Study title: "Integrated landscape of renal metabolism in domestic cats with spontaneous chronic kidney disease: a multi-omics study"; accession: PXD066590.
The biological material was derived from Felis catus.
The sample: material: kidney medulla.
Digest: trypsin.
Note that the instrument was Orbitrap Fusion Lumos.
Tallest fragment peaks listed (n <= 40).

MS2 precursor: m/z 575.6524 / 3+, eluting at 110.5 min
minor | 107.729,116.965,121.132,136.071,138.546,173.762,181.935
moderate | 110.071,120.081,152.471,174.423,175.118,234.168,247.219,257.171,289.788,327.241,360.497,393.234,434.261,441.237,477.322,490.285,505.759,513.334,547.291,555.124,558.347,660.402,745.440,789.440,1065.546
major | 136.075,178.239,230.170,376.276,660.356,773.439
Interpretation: (tmt)-GFPEIYEFHK(tmt)
Certainty: 0.99
PTMs: a TMT 6/10/11-plex tag on the N-terminus and a TMT 6/10/11-plex tag on K10
Molecular formula: C78[13C]8H123N15[15N]2O20
Calculated mass: 1723.9339 Da
Intensity explained: 61%
Observed mass: 1723.935 Da
Ions assigned: 110.071: Imm-H; 120.081: Imm-F; 136.075: Imm-Y; 230.170: cleaved tag; 257.171: y2^2+; 376.276: y1; 434.261: b2; 513.334: y2; 660.356: b4; 660.402: y3; 745.440: a5; 773.439: b5; 789.440: y4; 1065.546: b7